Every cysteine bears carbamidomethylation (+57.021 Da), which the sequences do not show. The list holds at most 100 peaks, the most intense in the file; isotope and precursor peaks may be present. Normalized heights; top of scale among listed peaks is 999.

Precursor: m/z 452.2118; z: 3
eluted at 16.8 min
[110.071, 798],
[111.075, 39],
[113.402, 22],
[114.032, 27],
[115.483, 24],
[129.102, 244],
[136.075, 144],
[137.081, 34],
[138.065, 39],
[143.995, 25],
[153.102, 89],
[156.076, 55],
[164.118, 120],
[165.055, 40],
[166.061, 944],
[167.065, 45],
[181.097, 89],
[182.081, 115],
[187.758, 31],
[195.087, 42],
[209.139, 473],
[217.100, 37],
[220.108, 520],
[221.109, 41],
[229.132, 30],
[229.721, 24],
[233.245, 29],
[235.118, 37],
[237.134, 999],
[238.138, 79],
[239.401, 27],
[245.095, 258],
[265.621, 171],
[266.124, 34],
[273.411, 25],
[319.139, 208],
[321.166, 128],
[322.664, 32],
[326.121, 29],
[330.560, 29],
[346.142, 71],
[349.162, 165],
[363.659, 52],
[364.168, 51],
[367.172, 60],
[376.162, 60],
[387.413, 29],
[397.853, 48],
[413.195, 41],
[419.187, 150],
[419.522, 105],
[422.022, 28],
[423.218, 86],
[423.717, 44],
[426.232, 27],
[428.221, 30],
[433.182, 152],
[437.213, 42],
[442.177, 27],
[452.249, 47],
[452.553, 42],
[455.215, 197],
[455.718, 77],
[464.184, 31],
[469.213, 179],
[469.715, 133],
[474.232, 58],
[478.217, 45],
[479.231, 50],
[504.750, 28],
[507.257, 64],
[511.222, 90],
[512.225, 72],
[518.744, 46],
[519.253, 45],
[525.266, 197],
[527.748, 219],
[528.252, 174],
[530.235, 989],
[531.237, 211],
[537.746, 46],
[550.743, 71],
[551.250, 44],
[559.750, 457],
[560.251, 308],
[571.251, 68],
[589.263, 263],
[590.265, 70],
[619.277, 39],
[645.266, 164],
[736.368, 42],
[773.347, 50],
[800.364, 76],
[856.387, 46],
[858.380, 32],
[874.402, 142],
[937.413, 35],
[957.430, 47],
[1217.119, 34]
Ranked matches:
- VHPM[Oxidation]TKDPGGHY - 99%
Modified residues: oxidation on M4
Chemical formula: C59H87N17O18S
Precursor mass error: +0.0 ppm
Matched intensity: 60%
Source protein: Alanine--glyoxylate aminotransferase (AGXT, P21549)
Species: Homo sapiens
Observed mass: 1353.614 Da
Explained peaks: 237.134 b(2), 530.235 y(5), 110.071 H immonium, 209.139 a(2), 559.750 y(10) 2+, 560.251 y(10) 2+ isotope, 589.263 int PM[Oxidation]TKD, 245.095 int PM[Oxidation], 527.748 y(10)-CH4SO 2+, 531.237 y(5) isotope, 319.139 y(2), 528.252 y(10)-CH4SO 2+ isotope, 265.621 y(5) 2+, 349.162 int PGGH, 645.266 y(6), 433.182 y(4), 419.187 y(11) 3+, 136.075 Y immonium, 874.402 y(8), 182.081 y(1), 419.522 y(11) 3+ isotope, 511.222 y(9) 2+, 238.138 b(2) isotope, 346.142 int PM[Oxidation]T, 550.743 y(10)-H2O 2+, 590.265 int PM[Oxidation]TKD isotope, 376.162 y(3), 856.387 y(8)-H2O, 518.744 b(10) 2+, 551.250 y(10)-H2O 2+ isotope, 195.087 int GH, 413.195 b(7) 2+, 111.075 H immonium isotope, 619.277 y(11)-H2O 2+, 217.100 int PM[Oxidation]-CO, 235.118 int HP, 266.124 y(5) 2+ isotope

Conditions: Source organism: Homo sapiens. These are HCD spectra.